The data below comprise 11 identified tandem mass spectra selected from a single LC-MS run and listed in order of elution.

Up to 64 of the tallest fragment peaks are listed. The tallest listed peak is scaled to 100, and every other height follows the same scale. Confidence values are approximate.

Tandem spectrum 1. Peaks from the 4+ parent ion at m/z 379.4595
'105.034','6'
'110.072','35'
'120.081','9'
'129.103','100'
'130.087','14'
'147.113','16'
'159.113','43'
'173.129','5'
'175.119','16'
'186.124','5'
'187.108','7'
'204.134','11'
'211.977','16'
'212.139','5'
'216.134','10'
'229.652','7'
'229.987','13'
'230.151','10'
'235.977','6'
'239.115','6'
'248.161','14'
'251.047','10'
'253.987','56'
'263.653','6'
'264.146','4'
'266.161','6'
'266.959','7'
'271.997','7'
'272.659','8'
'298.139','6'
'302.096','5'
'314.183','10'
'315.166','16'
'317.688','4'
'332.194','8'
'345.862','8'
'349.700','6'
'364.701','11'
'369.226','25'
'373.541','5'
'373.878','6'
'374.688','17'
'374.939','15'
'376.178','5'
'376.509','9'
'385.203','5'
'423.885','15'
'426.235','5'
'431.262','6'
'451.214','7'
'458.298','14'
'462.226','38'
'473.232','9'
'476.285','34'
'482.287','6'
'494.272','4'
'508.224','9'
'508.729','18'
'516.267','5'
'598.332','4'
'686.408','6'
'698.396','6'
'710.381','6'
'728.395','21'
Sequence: TKNEVSKPAEVQGK [99%]
PTMs: none; Error: -0.7 ppm; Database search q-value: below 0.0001; Neutral mass: 1513.809 Da; Residues whose order the peaks leave open: T1-K2, N3-E4, V5-K7, P8-E10
Ion assignments:
y(1)-18 129.10
y(7) 728.40
y(1) 147.11
y(3)-17 315.17
y(1)-17 130.09
y(2) 204.13
y(7)^2 364.70
y(3)-18 314.18
y(4)^2 216.13
b(2) 230.15
b(4) 473.23
y(3) 332.19
y(2)-17 187.11
y(4) 431.26
y(7)-18 710.38
b(2)-18 212.14
y(2)-18 186.12

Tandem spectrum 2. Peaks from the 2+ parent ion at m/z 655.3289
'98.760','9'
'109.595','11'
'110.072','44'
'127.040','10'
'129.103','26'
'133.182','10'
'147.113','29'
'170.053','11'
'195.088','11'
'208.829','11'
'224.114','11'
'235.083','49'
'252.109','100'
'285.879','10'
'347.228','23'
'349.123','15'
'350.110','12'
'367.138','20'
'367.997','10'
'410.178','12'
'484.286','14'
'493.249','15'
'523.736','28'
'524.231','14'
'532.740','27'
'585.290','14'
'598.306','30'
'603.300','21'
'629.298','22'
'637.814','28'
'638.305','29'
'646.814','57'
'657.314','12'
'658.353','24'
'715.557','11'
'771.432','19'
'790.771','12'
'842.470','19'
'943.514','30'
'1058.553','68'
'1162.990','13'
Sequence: NHDTAISSHTVK [99%]
PTMs: none; Error: +0.8 ppm; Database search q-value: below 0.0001; Neutral mass: 1308.643 Da; Residues whose order the peaks leave open: none
Ion assignments:
b(2) 252.11
y(10) 1058.55
p-17^2 646.81
b(2)-17 235.08
imm(H) 110.07
y(9) 943.51
y(11)^2 598.31
y(1) 147.11
b(10)-18^2 523.74
b(10)^2 532.74
y(1)-18 129.10
y(6) 658.35
y(3) 347.23
b(3) 367.14
y(7) 771.43
y(8) 842.47
b(3)-18 349.12
y(4) 484.29
b(10)-17^2 524.23
b(3)-17 350.11
a(2) 224.11

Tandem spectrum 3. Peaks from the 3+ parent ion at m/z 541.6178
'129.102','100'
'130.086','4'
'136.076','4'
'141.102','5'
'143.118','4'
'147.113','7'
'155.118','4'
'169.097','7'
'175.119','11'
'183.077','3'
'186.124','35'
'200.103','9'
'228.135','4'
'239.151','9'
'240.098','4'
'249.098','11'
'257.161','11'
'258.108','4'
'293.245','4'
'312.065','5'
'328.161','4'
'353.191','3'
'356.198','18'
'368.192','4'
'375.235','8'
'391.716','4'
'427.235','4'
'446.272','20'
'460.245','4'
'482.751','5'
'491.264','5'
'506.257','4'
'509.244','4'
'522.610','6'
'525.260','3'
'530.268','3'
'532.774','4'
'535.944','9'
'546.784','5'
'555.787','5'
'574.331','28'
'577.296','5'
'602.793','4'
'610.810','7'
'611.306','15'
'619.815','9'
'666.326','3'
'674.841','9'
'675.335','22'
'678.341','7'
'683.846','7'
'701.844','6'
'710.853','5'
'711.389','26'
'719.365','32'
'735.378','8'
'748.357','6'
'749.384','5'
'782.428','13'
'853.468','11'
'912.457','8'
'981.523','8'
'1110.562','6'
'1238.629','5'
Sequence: GKAQQEQAAHQASLR [99%]
PTMs: none; Error: +1.9 ppm; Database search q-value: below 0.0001; Neutral mass: 1621.832 Da; Residues whose order the peaks leave open: S13-L14
Ion assignments:
b(2) 186.12
y(13)^2 719.37
y(5) 574.33
y(6) 711.39
y(12)-17^2 675.34
y(4) 446.27
y(6)^2 356.20
y(11)-17^2 611.31
y(7) 782.43
y(8) 853.47
b(3) 257.16
y(1) 175.12
y(12)-18^2 674.84
y(11)^2 619.82
p-17^3 535.94
int. AQ 200.10
b(3)-18 239.15
y(9) 981.52
b(9) 912.46
y(3) 375.24
y(12)^2 683.85
b(2)-17 169.10
y(11)-18^2 610.81
y(14)^3 522.61
y(10) 1110.56
y(10)-18^2 546.78
y(9)-17^2 482.75
y(10)^2 555.79
y(11) 1238.63
y(13)-17^2 710.85
y(9)^2 491.26
int. QE-18 240.10
y(8)^2 427.24
y(7)^2 391.72
int. AQQ 328.16
int. QE 258.11
b(4)-17 368.19
b(10)^2 525.26

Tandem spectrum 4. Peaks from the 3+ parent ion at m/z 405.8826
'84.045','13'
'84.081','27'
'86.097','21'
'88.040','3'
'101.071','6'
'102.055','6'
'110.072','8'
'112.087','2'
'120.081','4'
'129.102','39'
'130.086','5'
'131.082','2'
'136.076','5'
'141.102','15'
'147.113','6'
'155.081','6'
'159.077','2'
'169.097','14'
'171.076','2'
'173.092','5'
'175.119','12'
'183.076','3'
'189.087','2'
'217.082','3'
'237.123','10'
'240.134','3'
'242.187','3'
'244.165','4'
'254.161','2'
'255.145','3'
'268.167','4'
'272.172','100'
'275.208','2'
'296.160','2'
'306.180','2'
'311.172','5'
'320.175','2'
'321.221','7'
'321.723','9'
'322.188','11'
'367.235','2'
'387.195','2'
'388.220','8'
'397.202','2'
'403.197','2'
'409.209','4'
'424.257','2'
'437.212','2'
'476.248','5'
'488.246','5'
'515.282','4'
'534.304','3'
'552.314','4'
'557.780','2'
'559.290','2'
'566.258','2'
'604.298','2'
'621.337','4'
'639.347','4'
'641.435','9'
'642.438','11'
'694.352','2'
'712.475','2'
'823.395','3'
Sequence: EALKQSATDPR [99%]
PTMs: none; Error: +0.4 ppm; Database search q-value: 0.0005; Neutral mass: 1214.626 Da; Residues whose order the peaks leave open: E1-S6
Ion assignments:
y(2) 272.17
imm(K-17) 84.08
imm(L/I) 86.10
imm(E-18) 84.05
y(1) 175.12
imm(Q) 101.07
a(1) 102.06
y(4) 488.25
a(2) 173.09
b(6)-18 639.35
b(5)-18 552.31
y(2)-17 255.15
b(2)-18 183.08
imm(D) 88.04
b(4)-18 424.26
b(3)-18 296.16
y(2)-18 254.16
y(3) 387.20
imm(R-17) 112.09
y(5) 559.29
b(6)-18^2 320.18

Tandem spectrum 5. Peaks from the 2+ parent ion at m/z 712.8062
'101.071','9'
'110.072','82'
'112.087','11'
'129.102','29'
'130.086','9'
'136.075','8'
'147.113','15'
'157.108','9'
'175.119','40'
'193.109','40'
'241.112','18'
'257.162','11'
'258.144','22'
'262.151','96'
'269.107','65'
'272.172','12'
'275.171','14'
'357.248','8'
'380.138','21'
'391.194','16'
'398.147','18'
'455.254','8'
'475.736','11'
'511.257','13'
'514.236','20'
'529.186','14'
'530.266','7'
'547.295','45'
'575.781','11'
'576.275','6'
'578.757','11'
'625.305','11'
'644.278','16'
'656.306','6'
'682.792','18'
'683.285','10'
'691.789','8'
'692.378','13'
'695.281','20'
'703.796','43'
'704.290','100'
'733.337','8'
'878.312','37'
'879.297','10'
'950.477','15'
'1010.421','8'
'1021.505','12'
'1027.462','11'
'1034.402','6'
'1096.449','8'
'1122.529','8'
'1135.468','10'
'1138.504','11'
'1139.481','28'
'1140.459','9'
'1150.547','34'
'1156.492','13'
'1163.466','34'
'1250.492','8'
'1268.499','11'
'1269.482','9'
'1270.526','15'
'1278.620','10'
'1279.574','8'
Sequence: HMEMYADRESR [99%]
PTMs: none; Error: +0.4 ppm; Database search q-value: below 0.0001; Neutral mass: 1423.598 Da; Residues whose order the peaks leave open: Y5-D7
Ion assignments:
p-17^2 704.29
y(2) 262.15
imm(H) 110.07
b(2) 269.11
y(4) 547.30
p-18^2 703.80
y(1) 175.12
b(7) 878.31
b(9) 1163.47
y(9)-17 1139.48
b(3)-18 380.14
y(8)^2 514.24
a(2) 241.11
b(3) 398.15
y(3) 391.19
y(10)^2 644.28
y(10)-17 1270.53
b(4) 529.19
y(9)-18 1138.50
y(9)^2 578.76
imm(R-17) 112.09
y(8) 1027.46
a(9) 1135.47
y(1)-18 157.11
imm(Y) 136.08
b(10) 1250.49
y(4)-17 530.27

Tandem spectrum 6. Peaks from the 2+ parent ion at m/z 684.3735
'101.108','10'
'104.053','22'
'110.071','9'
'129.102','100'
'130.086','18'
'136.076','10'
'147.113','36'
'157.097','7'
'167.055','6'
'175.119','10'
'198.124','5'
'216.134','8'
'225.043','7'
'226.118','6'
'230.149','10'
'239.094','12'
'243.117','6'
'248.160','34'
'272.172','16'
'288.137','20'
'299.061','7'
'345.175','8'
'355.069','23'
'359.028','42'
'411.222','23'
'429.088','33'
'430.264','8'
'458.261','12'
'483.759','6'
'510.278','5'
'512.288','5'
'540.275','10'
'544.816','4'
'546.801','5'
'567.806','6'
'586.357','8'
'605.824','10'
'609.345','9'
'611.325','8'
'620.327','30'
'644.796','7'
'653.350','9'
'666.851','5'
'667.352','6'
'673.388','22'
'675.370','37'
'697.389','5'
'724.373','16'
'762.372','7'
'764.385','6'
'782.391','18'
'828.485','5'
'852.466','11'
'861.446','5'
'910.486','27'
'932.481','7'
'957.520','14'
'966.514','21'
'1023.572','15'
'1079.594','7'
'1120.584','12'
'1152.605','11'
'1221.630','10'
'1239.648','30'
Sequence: KSEIKEIEYTK [99%]
PTMs: none; Error: -1.4 ppm; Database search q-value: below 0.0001; Neutral mass: 1366.732 Da; Residues whose order the peaks leave open: none
Ion assignments:
y(1)-18 129.10
p-18^2 675.37
y(1) 147.11
y(2) 248.16
y(10)^2 620.33
y(10) 1239.65
y(7) 910.49
y(3) 411.22
y(1)-17 130.09
y(6) 782.39
y(8) 1023.57
b(8) 957.52
b(4) 458.26
b(9) 1120.58
y(9) 1152.61
b(10) 1221.63
y(2)-18 230.15
imm(Y) 136.08
a(1) 101.11
y(5) 653.35
b(10)^2 611.33
b(3) 345.18
a(4) 430.26
b(5) 586.36
b(2) 216.13
y(6)-18 764.39
y(9)-18^2 567.81
b(7) 828.49
b(6)-18 697.39
b(2)-18 198.12
y(8)^2 512.29

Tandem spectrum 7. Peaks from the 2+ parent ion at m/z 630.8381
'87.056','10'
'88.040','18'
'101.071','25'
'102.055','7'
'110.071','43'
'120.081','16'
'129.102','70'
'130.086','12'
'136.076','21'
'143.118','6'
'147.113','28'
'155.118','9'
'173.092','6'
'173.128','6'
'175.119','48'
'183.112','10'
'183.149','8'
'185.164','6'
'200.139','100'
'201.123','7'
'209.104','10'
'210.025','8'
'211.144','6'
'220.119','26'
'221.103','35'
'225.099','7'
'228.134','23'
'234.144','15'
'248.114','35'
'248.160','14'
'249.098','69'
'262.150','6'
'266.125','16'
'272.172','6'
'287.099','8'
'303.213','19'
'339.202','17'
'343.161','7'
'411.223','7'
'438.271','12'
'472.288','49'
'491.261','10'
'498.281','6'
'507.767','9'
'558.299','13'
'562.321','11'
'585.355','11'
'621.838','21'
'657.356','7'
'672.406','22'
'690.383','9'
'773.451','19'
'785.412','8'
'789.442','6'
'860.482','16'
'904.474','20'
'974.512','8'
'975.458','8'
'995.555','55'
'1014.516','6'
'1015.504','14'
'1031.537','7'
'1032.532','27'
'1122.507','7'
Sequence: QHPIQVFYTK [99%]
PTMs: none; Error: -3.7 ppm; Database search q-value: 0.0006; Neutral mass: 1259.662 Da; Residues whose order the peaks leave open: Q1-H2, P3-I4, V6-F7
Ion assignments:
y(1)-18 129.10
b(2)-17 249.10
y(8) 995.56
imm(H) 110.07
b(2)-18 248.11
y(1) 147.11
a(1) 101.07
imm(Y) 136.08
p-18^2 621.84
int. PIQ 339.20
imm(F) 120.08
b(2) 266.13
y(2) 248.16
int. PIQV 438.27
y(1)-17 130.09
y(6) 785.41
y(3) 411.22
y(5) 657.36
y(8)^2 498.28

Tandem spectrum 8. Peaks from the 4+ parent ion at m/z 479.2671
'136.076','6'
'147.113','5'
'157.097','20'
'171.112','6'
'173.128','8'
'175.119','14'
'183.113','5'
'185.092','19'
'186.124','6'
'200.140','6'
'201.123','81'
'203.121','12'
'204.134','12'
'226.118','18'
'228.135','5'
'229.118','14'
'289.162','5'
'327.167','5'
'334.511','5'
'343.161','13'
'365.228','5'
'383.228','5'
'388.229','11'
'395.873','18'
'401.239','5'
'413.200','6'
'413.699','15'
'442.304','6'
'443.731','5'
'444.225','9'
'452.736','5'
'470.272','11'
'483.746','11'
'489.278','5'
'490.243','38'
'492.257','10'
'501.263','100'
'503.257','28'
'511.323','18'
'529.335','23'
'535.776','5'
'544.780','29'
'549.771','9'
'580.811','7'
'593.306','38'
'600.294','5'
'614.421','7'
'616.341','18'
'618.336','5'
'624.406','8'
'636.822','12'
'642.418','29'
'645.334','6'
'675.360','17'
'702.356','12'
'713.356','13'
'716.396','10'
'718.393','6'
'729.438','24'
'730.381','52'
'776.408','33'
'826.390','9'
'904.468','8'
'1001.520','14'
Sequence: KLSLSLSPSPQTGKPSMR [99%]
PTMs: none; Error: -0.6 ppm; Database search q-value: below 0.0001; Neutral mass: 1913.039 Da; Residues whose order the peaks leave open: K1-L4, P15-M17
Ion assignments:
y(9)^2 501.26
int. LS 201.12
y(4) 490.24
y(11)^2 593.31
y(7) 776.41
y(10)^2 544.78
b(6) 642.42
b(5) 529.34
int. SP-28 157.10
int. SP 185.09
int. PQ 226.12
b(5)-18 511.32
y(11)^3 395.87
y(6) 675.36
y(9) 1001.52
y(1) 175.12
y(12)^2 636.82
y(9)-18^2 492.26
y(8)-17^2 444.23
int. LS-28 173.13
y(8) 904.47
b(6)-18 624.41
a(6) 614.42
b(4) 442.30
int. GK 186.12
y(10)-18^2 535.78
y(9)^3 334.51
y(8)^2 452.74
int. LSLS 401.24
y(5) 618.34
int. LS-18 183.11
b(7)^2 365.23
y(8)-18^2 443.73
int. PQT 327.17

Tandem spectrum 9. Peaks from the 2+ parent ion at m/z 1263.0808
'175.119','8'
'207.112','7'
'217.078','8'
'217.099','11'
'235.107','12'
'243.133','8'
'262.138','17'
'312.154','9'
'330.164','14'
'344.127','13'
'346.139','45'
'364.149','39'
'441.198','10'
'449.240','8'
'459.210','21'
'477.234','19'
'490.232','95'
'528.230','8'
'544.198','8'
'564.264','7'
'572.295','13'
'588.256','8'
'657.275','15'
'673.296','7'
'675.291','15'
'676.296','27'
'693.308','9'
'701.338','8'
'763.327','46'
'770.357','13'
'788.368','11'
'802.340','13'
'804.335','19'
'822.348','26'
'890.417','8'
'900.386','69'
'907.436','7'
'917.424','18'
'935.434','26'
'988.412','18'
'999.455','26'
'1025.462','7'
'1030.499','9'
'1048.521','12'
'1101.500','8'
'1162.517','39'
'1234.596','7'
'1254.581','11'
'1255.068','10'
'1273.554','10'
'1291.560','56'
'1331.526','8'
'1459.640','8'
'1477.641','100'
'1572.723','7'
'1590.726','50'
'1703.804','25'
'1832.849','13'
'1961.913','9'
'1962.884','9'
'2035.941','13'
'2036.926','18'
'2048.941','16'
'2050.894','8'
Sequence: FSELSEELLWEYVHSGEPMDK [99%]
PTMs: none; Error: +0.1 ppm; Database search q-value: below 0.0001; Neutral mass: 2524.147 Da; Residues whose order the peaks leave open: F1-S2, G16-E17, P18-M19, D20-K21
Ion assignments:
y(12) 1477.64
y(4) 490.23
y(8) 900.39
y(11) 1291.56
y(13) 1590.73
y(7) 763.33
b(3)-18 346.14
y(10) 1162.52
b(3) 364.15
y(6) 676.30
b(8) 935.43
b(7) 822.35
y(9) 999.46
y(14) 1703.80
int. ELSE 459.21
b(4) 477.23
b(7)-18 804.34
b(8)-18 917.42
y(2) 262.14
b(6)-18 675.29
int. SEL 330.16
y(15) 1832.85
int. PMD 344.13
b(17) 2035.94
b(2) 235.11
b(9) 1048.52
b(2)-18 217.10
y(11)-18 1273.55
b(9)-18 1030.50
b(6) 693.31
int. SEL-18 312.15
a(4) 449.24
int. EL 243.13
y(12)-18 1459.64
b(10) 1234.60
a(2) 207.11
a(8) 907.44
b(5) 564.26
y(13)-18 1572.72

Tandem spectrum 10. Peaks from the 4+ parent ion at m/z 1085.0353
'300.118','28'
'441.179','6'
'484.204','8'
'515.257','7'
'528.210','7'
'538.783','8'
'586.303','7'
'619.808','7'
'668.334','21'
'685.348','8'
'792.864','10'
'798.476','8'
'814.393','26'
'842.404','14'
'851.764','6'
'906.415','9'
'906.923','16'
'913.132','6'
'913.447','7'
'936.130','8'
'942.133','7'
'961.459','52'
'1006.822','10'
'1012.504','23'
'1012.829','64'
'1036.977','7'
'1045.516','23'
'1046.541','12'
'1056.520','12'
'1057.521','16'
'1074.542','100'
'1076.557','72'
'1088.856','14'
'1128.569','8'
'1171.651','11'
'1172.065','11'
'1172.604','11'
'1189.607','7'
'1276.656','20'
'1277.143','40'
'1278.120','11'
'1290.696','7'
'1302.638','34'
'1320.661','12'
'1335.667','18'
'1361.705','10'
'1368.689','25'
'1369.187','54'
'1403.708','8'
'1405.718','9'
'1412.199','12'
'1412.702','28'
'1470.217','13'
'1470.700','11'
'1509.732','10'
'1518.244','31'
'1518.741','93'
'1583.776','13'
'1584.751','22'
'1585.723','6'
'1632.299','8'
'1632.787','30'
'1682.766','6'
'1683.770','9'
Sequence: KELENAEFIPMPDSPSPLSAAFSESEKDTLPYEELQGLK [90%]
PTMs: none; Error: +3.1 ppm; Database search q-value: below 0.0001; Neutral mass: 4336.112 Da; Residues whose order the peaks leave open: K1-A6, P12-D13, P15-S16, P17-K27, T29-L30, P31-K39
Ion assignments:
b(9) 1074.54
y(28)^2 M+1 1518.74
y(9) 1076.56
y(28)^3 M+1 1012.83
y(25)^2 M+1 1369.19
b(8) 961.46
b(11) 1302.64
y(28)^2 1518.24
y(26)^2 M+1 1412.70
int. PDS 300.12
b(7) 814.39
y(25)^2 1368.69
y(28)^3 1012.50
b(6)-17 668.33
y(23)^2 1276.66
b(9)-17 1057.52
y(29)^2 1583.78
y(26)^2 1412.20
b(9)-18 1056.52
y(10)-18 1171.65
y(10)-17 1172.60
b(14)-17^2 792.86
y(28)-17^2 1509.73
y(12) 1405.72
y(9)^2 538.78
y(30)^2 1632.30
b(6) 685.35
y(26)-17^2 1403.71
int. PDSPS 484.20
y(11) 1290.70
b(10)^2 586.30
int. PMPDS 528.21
int. PMPD 441.18

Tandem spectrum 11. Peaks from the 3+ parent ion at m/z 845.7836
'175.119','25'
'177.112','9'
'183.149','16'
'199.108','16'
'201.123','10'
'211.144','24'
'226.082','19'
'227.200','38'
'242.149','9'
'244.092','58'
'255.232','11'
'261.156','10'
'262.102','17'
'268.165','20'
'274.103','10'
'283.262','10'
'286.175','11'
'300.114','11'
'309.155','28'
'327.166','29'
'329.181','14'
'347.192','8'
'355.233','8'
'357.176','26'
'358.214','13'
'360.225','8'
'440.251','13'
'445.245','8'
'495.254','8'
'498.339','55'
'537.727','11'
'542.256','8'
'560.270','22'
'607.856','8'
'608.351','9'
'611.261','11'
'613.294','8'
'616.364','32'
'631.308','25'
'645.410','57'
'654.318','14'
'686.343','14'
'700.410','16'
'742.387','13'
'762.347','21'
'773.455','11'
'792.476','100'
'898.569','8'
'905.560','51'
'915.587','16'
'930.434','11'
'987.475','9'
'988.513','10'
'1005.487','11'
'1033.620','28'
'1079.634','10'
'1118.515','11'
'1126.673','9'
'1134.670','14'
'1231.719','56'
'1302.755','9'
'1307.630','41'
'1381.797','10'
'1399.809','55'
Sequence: SSSLPLFSDAMPAPTQLFFPLIR [99%]
PTMs: none; Error: +1.8 ppm; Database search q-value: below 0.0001; Neutral mass: 2534.329 Da; Residues whose order the peaks leave open: L4-A10, P20-I22
Ion assignments:
y(6) 792.48
b(3)-18 244.09
y(5) 645.41
y(10) 1231.72
y(12) 1399.81
y(4) 498.34
y(7) 905.56
y(10)^2 616.36
int. PTQ 327.17
y(8) 1033.62
int. PTQ-18 309.16
b(4)-18 357.18
y(1) 175.12
int. PLFSDA 631.31
int. LP 211.14
int. PLFSD 560.27
b(3) 262.10
y(12)^2 700.41
int. PT 199.11
int. LP-28 183.15
y(9) 1134.67
int. PLF 358.21
int. PTQL 440.25
b(11)-18 1118.52
b(10) 1005.49
y(12)-18 1381.80
int. SDA 274.10
int. SL 201.12
b(10)-18 987.48
y(11) 1302.76
int. QL 242.15
int. PAPTQ 495.25
int. PLFS 445.25
y(10)-17^2 607.86

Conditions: The study's record names Homo sapiens and Mus musculus. Proteins were digested with trypsin. Acquired on Q Exactive.